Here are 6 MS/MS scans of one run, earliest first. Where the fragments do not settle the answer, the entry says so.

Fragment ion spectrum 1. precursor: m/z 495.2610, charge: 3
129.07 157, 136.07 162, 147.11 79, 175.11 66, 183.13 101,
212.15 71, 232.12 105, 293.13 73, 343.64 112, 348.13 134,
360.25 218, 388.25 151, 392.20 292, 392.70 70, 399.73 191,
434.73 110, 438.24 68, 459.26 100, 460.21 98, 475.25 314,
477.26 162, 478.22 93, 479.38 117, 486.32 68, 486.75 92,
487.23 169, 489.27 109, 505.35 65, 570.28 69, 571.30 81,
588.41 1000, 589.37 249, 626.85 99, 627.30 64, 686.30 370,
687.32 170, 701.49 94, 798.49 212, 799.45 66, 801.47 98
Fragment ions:
  588.41 y5+
  686.30 b6+
  475.25 y4+ or b4+
  392.20 b7++
  589.37 y5+ 13C
  360.25 y3+
  798.49 y7+
  399.73 y7++
  687.32 b6+ 13C
  129.07 y1-H2O+
  343.64 b6++
  489.27 parent-H2O+++
  232.12 b2+
  626.85 y11++
  701.49 y6+
  571.30 y5-NH3+
  147.11 y1+
  570.28 y5-H2O+
  799.45 y7+ 13C
Proposed peptide: AC(cam)KDPNPIIDGRK
Conf.: firm
Chemical formula: C62H106N20O20S | Stretches of unproven order: A1-C2, K3-N6, I9-D10, G11-R12

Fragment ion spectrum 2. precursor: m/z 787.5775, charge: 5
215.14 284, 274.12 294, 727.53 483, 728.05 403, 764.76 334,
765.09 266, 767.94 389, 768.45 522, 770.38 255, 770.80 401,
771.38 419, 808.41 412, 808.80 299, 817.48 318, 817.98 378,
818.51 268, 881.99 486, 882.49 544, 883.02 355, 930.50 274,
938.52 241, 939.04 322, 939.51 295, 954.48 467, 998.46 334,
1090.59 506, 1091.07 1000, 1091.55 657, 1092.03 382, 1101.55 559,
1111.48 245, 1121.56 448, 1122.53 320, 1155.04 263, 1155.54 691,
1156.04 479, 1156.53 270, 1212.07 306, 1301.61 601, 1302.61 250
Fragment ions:
  1155.54 y20++
  1090.59 y19++
  881.99 y15++
  727.53 y19+++
  1121.56 y9+
  808.41 y21+++
  770.80 y20+++
  998.46 b9+
  1122.53 y9+ 13C
  817.48 y14++
  1212.07 y21++
  770.38 b7+
  1111.48 b10+
  938.52 y16++ or b26+++
Proposed peptide: EDAVHAM(ox)NNLNGTELEGSC(cam)LEVTLAKPVDKEQYSR
Conf.: good
Chemical formula: C164H265N47O61S2 | Stretches of unproven order: E1-M7, N11-E14, G17-L20, V22-K26, P27-R35

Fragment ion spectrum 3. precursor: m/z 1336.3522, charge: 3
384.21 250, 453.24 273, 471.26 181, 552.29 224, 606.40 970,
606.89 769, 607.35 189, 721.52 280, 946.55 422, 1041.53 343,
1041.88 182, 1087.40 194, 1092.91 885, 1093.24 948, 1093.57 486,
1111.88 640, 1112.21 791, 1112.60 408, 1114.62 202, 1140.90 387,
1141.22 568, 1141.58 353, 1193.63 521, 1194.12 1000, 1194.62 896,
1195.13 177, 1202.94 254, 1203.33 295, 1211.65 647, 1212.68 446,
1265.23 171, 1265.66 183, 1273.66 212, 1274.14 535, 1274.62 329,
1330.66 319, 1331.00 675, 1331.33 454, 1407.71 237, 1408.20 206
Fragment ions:
  1194.12 y22++
  606.40 y5-H2O+ or y11++
  1194.62 b14+
  1092.91 y32+++
  1211.65 y11+
  1111.88 y33+++
  1274.14 y23++
  1212.68 y11+ 13C
  946.55 y8+
  1140.90 y34+++
  1041.53 y30+++
  1274.62 b15-NH3+
  721.52 y6+
  1202.94 y36+++
  384.21 b4-H2O+
  1407.71 y26++
  1114.62 y10+
  471.26 b5-H2O+
Proposed peptide: SQSVSVSGPGPGPGPGLC(cam)PGPNVLLNQQNPPAPQPQHLAR
Conf.: tentative

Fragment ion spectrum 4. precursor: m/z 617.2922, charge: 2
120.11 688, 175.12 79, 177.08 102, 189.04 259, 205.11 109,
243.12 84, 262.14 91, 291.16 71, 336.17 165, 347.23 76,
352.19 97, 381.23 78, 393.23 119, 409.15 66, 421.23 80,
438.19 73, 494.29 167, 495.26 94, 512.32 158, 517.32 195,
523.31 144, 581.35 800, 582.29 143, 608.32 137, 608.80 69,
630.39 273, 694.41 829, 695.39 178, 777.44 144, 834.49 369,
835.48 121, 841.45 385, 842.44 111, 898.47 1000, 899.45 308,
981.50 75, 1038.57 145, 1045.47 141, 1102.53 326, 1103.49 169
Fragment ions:
  898.47 y8+
  694.41 y6+
  581.35 y5+
  120.11 F immonium
  841.45 y7+
  1102.53 y10+
  899.45 y8+ 13C
  189.04 b2+
  695.39 y6+ 13C
  1103.49 y10+ 13C
  494.29 y4+
  336.17 b3+
  523.31 y9++
  582.29 y5+ 13C
  1045.47 y9+
  608.32 parent-H2O++
  393.23 b4+
  842.44 y7+ 13C
  421.23 y7++
  175.12 y1+
  347.23 y3+
  291.16 y5++
Proposed peptide: MGFGFLSM(ox)TAR
Conf.: firm
Chemical formula: C54H84N14O15S2 | Stretches of unproven order: T9-A10

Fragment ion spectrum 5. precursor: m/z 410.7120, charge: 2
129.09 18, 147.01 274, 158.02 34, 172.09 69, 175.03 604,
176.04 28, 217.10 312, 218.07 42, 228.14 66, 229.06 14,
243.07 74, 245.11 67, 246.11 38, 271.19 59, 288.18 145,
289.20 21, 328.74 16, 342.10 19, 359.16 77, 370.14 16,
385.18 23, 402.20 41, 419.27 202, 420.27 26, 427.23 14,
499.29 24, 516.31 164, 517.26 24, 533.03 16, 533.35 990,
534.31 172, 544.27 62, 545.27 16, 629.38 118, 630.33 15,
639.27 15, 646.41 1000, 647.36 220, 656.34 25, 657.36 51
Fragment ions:
  646.41 a6+
  533.35 y5+
  147.01 y1+
  534.31 y5+ 13C
  516.31 b4+
  288.18 b2+
  271.19 b2-NH3+
  657.36 b6-NH3+
  656.34 b6-H2O+
  517.26 b4+ 13C
  499.29 b4-NH3+
Proposed peptide: TWLDSAK
Conf.: fair
Competing matches: SSTEQIR, speculative

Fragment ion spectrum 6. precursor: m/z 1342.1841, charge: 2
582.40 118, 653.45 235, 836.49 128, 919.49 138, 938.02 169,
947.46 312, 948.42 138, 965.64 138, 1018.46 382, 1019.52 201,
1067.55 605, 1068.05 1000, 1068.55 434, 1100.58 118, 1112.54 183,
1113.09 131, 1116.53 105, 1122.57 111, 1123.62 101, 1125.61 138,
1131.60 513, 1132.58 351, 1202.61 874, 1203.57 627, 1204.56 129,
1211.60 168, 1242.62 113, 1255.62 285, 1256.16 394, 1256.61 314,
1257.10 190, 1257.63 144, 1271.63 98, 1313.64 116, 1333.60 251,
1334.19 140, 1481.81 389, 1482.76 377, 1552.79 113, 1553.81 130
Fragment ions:
  1068.05 y21++
  1202.61 b11+
  1203.57 b11+ 13C
  1131.60 b10+
  1481.81 y15+
  1018.46 b9+
  1482.76 y15+ 13C
  1132.58 b10+ 13C
  947.46 b8+
  1019.52 b9+ 13C
  1211.60 y24++
  919.49 a8+
  948.42 b8+ 13C
  1553.81 y16+ 13C
  836.49 y8+
  1313.64 y13+
  1552.79 y16+
  1242.62 y12+
  1271.63 a12+
Proposed peptide: VYTADPYHALAPAASYGVGAVASLYR
Conf.: good
Chemical formula: C124H183N31O36 | Stretches of unproven order: V1-Y2, T3-D5, P6-H8, P12-A13, S15-V18, G19-R26

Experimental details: The sample under study is from Homo sapiens. Peptides were produced with trypsin as the protease. Note that the data were acquired on Orbitrap Fusion Lumos with HCD fragmentation. Low-resolution MS/MS; allow 0.5 m/z on fragment masses.